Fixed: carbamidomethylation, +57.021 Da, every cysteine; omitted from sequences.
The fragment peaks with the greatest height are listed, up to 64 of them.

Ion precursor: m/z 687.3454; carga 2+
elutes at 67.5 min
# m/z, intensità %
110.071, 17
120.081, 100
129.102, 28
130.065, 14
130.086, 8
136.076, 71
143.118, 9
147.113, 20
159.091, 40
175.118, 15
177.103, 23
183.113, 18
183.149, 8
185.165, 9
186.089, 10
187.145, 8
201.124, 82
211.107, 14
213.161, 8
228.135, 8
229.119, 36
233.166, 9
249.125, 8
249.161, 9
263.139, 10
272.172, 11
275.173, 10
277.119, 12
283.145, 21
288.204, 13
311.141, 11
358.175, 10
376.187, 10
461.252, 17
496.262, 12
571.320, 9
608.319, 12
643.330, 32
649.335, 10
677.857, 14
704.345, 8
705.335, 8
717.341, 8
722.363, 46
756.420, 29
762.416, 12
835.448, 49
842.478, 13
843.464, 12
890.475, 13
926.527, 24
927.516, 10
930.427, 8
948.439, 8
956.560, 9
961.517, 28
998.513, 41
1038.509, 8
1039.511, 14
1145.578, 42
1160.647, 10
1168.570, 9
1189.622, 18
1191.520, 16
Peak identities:
y(1) +K 147.11
y(2) +Q 275.17
y(3) +W 461.25
y(4) +F 608.32
y(5) +N 722.36
y(6) +I 835.45
y(7) +Y 998.51
y(8) +F 1145.58
b(2) +EV 229.12
b(3) +F 376.19
y(1)-H2O 129.10
y(1)-NH3 130.09
y(5)-NH3 705.34
b(2)-H2O 211.11
b(3)-H2O 358.18
a(2) 201.12
IN internal 228.14
FY-CO internal 283.15
FY internal 311.14
imm. F 120.08
imm. Y 136.08
imm. W 159.09
Best candidate: EVFYINFWQK
Confidence: 0.99
Modified residues: none
Precursor error: -3.9 ppm
Share of listed intensity explained: 56%
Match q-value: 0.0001
Order not fixed by the main ion series: E1-V2
Probable second peptide in the scan: GQDLAQLMTEIR/2 at m/z 687.86, with y(1) 175.12, b(2) 186.09, y(2) 288.20, y(5) 649.34, y(6) 762.42, y(7) 890.48, y(8) 961.52, y(10) 1189.62

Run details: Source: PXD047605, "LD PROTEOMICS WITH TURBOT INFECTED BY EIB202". This sample is of Scophthalmus maximus origin. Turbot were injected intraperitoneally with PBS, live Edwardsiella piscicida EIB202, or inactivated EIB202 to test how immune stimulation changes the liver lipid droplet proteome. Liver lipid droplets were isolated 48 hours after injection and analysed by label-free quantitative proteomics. Experimental condition: material: liver lipid droplets; time: 48 hours post-injection; treatment: PBS injection (control). Enzyme used for proteolysis: trypsin. Peptides were fragmented with HCD and the spectra were recorded on Q Exactive HF.